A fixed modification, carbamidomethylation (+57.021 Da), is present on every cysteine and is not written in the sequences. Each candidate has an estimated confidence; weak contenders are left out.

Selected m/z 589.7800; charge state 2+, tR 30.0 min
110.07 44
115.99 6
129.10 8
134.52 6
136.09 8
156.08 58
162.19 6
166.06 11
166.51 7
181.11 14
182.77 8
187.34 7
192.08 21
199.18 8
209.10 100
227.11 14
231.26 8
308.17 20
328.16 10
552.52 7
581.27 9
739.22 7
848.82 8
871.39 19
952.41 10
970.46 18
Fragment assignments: y1 at 156.08; y2 at 227.11; y3 at 328.16; y8 at 871.39; y9 at 970.46; b2 at 209.10; b3 at 308.17; a2 at 181.11; imm H at 110.07
Ranking:
#1 AHVSNNDITAH, 0.99
Modifications: none
Molecular formula: C48H75N17O18
Calculated monoisotopic mass: 1177.5476 Da
Intensity explained: 67%
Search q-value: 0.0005
Observed mass: 1177.545 Da
Cleavage: one end was not made by the enzyme
Order taken from the database: A1-H2, S4-I8

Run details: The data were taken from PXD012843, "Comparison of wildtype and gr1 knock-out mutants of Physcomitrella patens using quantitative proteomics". Organism: Physcomitrium patens. Recorded for this sample: material: protonema; treatment: high light; time: 1 h; mixed genotypes: wild type background (plastid roGFP2 sensor line) and gr1 knockout. The protease here was trypsin. Run on Q Exactive, fragmented with HCD.